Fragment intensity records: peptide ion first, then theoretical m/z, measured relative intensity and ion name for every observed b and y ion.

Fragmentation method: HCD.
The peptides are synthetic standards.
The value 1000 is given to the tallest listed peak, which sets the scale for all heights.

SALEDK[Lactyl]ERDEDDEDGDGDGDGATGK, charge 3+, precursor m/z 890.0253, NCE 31
147.113 = 425 [y1]
159.076 = 840 [b2]
204.134 = 239 [y2]
272.160 = 412 [b3]
305.182 = 440 [y3]
376.219 = 85 [y4]
389.172 = 20 [y9++]
401.203 = 186 [b4]
433.241 = 201 [y5]
475.197 = 57 [y11++]
501.249 = 151 [b8++]
516.230 = 7 [b5]
548.267 = 1000 [y6]
605.289 = 384 [y7]
654.745 = 52 [y14++]
716.346 = 197 [b6]
720.316 = 132 [y8]
777.337 = 514 [y9]
860.345 = 30 [b14++]
892.364 = 186 [y10]
912.344 = 69 [y18++]
949.386 = 233 [y11]
1001.490 = 39 [b8]
1064.413 = 126 [y12]
1076.923 = 48 [y20++]
1134.436 = 359 [y21++]
1193.455 = 103 [y13]
1198.958 = 262 [y22++]
1245.559 = 10 [b10]
1255.500 = 261 [y23++]
1360.586 = 24 [b11]

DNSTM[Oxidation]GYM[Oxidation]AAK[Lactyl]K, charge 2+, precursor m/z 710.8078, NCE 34
147.113 = 433 [y1]
230.077 = 588 [b2]
317.109 = 154 [b3]
347.229 = 746 [y2]
418.266 = 330 [y3]
489.303 = 380 [y4]
502.233 = 113 [y8++]
552.757 = 77 [y9++]
636.339 = 429 [y5]
799.402 = 162 [y6]
856.423 = 1000 [y7]
1003.459 = 389 [y8]
1104.506 = 143 [y9]
1191.538 = 128 [y10]

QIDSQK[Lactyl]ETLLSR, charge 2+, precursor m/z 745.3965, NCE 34
175.119 = 1000 [y1]
242.150 = 252 [b2]
262.151 = 94 [y2]
357.177 = 117 [b3]
444.209 = 109 [b4]
488.319 = 373 [y4]
718.409 = 104 [y6]

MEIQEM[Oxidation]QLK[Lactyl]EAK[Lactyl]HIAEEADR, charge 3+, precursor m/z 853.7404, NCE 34
175.119 = 587 [y1]
261.090 = 1000 [b2]
290.146 = 42 [y2]
361.183 = 151 [y3]
374.174 = 160 [b3]
470.728 = 129 [y8++]
490.226 = 113 [y4]
502.233 = 59 [b4]
570.786 = 79 [y9++]
619.268 = 130 [y5]
670.826 = 87 [y11++]
690.305 = 616 [y6]
770.884 = 297 [y12++]
803.389 = 386 [y7]
810.386 = 94 [b12++]
827.426 = 173 [y13++]
891.455 = 140 [y14++]
940.448 = 650 [y8]
964.973 = 108 [y15++]
1029.494 = 104 [y16++]
1093.523 = 46 [y17++]
1140.564 = 237 [y9]
1150.065 = 71 [y18++]
1211.601 = 281 [y10]
1340.644 = 385 [y11]
1540.760 = 283 [y12]
1653.844 = 97 [y13]

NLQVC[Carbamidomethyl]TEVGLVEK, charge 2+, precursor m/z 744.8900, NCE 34
147.113 = 702 [y1]
228.134 = 645 [b2]
276.155 = 347 [y2]
356.193 = 1000 [b3]
375.224 = 344 [y3]
488.308 = 109 [y4]
545.329 = 562 [y5]
644.398 = 403 [y6]
773.440 = 194 [y7]
874.488 = 462 [y8]
1034.519 = 871 [y9]
1133.587 = 690 [y10]
1261.646 = 279 [y11]

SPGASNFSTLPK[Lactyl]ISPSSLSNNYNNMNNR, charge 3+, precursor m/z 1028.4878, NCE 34
175.119 = 1000 [y1]
185.092 = 184 [b2]
289.162 = 142 [y2]
313.151 = 151 [b4]
762.331 = 239 [y6]
849.374 = 193 [b9]
925.394 = 315 [y7]
962.458 = 529 [b10]
1240.512 = 563 [y10]
1624.713 = 297 [y14]

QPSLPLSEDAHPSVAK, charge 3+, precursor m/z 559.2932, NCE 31
147.113 = 904 [y1]
159.113 = 130 [y3++]
218.150 = 287 [y2]
226.119 = 61 [b2]
251.155 = 105 [y5++]
317.218 = 349 [y3]
319.685 = 9 [y6++]
355.203 = 217 [y7++]
404.250 = 89 [y4]
412.717 = 47 [y8++]
426.235 = 22 [b4]
477.238 = 341 [y9++]
501.303 = 929 [y5]
520.754 = 337 [y10++]
523.287 = 35 [b5]
577.296 = 244 [y11++]
588.288 = 29 [b11++]
625.822 = 1000 [y12++]
638.362 = 121 [y6]
680.331 = 4 [b13++]
682.364 = 85 [y13++]
709.399 = 295 [y7]
725.880 = 64 [y14++]
765.383 = 67 [b15++]
774.407 = 16 [y15++]
824.426 = 156 [y8]
953.469 = 130 [y9]
1040.501 = 662 [y10]
1153.585 = 28 [y11]
1250.638 = 38 [y12]

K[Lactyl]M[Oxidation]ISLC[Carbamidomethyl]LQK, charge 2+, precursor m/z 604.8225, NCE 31
147.113 = 798 [y1]
274.647 = 24 [y4++]
275.171 = 400 [y2]
348.159 = 1000 [b2]
374.705 = 77 [y6++]
388.255 = 284 [y3]
461.243 = 320 [b3]
504.764 = 11 [y8++]
548.286 = 49 [y4]
661.359 = 286 [b5]
861.486 = 14 [y7]
1008.522 = 41 [y8]

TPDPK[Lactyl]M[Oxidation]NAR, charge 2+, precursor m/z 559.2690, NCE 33
175.119 = 214 [y1]
199.108 = 213 [b2]
246.156 = 44 [y2]
314.135 = 338 [b3]
360.199 = 86 [y3]
402.705 = 1000 [y6++]
460.219 = 141 [y7++]
507.234 = 111 [y4]
508.745 = 593 [y8++]
707.350 = 81 [y5]
804.403 = 906 [y6]
872.382 = 79 [b7]
919.430 = 270 [y7]
1016.483 = 29 [y8]

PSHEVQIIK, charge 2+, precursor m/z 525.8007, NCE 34
147.113 = 1000 [y1]
185.092 = 140 [b2]
260.197 = 271 [y2]
322.151 = 63 [b3]
339.664 = 264 [b6++]
373.281 = 57 [y3]
433.758 = 754 [y7++]
451.194 = 183 [b4]
477.274 = 410 [y8++]
501.340 = 70 [y4]
550.262 = 249 [b5]
600.408 = 288 [y5]
678.321 = 590 [b6]
729.451 = 454 [y6]
791.405 = 431 [b7]
866.509 = 221 [y7]
953.541 = 224 [y8]